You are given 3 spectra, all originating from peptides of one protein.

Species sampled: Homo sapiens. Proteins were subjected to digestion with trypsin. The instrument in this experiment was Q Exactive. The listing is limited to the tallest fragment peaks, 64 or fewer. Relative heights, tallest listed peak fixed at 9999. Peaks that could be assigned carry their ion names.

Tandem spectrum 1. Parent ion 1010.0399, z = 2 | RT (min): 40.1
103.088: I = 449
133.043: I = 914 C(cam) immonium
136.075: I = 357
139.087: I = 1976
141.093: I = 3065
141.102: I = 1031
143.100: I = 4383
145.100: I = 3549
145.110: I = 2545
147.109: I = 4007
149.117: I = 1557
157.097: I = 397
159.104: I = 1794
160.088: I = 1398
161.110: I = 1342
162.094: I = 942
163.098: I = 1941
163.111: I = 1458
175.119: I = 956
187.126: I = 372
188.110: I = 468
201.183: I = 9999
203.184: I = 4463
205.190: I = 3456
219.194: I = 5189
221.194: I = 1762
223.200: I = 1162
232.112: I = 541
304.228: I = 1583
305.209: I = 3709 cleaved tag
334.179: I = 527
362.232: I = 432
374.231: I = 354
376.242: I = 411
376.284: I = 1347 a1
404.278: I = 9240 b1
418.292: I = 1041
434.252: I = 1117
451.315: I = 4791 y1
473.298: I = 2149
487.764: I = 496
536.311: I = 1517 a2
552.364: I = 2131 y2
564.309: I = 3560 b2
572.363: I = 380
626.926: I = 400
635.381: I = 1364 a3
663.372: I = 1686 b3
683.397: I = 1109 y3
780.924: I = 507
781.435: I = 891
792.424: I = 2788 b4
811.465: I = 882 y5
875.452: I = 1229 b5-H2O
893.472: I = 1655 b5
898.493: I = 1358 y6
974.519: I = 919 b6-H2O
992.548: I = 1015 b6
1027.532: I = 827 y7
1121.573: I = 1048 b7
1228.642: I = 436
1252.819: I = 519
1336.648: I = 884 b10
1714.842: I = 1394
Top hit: [iTRAQ8plex]-VC[Carbamidomethyl]VETVESGAMTK[iTRAQ8plex] (confidence 0.99)

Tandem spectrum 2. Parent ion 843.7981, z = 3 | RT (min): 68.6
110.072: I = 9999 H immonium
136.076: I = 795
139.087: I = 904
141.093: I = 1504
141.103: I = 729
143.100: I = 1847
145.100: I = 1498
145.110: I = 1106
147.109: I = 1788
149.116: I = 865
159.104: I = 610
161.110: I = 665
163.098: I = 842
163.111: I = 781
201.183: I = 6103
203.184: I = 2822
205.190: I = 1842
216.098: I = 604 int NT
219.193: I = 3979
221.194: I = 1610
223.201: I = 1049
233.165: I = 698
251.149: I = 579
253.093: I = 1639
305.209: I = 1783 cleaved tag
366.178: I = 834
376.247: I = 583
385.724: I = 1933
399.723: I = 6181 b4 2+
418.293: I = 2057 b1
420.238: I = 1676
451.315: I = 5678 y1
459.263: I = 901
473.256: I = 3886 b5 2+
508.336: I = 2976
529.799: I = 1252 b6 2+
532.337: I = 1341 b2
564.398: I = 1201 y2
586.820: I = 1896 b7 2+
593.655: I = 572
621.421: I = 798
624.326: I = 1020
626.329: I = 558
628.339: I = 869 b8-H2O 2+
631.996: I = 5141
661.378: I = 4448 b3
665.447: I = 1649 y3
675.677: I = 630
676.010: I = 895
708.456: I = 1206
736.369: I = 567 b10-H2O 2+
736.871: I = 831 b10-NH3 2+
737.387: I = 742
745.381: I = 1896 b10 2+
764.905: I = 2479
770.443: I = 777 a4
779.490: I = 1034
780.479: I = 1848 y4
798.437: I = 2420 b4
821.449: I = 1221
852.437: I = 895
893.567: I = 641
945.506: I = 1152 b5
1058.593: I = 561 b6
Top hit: [iTRAQ8plex]-LNEHFLNTTDFLDTIK[iTRAQ8plex] (confidence 0.99)

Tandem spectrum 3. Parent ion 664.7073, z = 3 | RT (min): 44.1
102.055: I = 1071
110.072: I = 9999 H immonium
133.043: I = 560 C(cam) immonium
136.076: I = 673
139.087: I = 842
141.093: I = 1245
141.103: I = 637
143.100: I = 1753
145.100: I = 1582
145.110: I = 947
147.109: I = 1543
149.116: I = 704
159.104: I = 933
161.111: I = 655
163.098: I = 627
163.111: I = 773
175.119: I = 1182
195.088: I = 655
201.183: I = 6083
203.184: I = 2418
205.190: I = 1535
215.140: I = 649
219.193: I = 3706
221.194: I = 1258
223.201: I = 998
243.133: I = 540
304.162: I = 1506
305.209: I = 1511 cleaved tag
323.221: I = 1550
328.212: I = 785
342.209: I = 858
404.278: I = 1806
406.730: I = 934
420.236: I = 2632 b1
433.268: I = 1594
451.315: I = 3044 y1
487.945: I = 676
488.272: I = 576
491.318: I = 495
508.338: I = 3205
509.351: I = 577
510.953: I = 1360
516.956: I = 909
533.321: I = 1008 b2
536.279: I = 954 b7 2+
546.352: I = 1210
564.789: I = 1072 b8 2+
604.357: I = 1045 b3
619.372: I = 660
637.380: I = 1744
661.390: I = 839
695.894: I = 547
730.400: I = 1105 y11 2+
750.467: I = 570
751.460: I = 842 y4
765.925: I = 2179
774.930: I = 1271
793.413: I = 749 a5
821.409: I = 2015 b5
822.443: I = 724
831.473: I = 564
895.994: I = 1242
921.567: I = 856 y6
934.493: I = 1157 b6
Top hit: [iTRAQ8plex]-DLAGC[Carbamidomethyl]IHGLSNVK[iTRAQ8plex] (confidence 0.99)

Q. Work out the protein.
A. Isocitrate dehydrogenase [NADP], mitochondrial (IDH2, P48735).

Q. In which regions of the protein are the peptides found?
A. VCVETVESGAMTK (401-413), DLAGCIHGLSNVK (414-426), LNEHFLNTTDFLDTIK (427-442).

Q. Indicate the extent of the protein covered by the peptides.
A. Out of 452 residues, 42; that is 9%.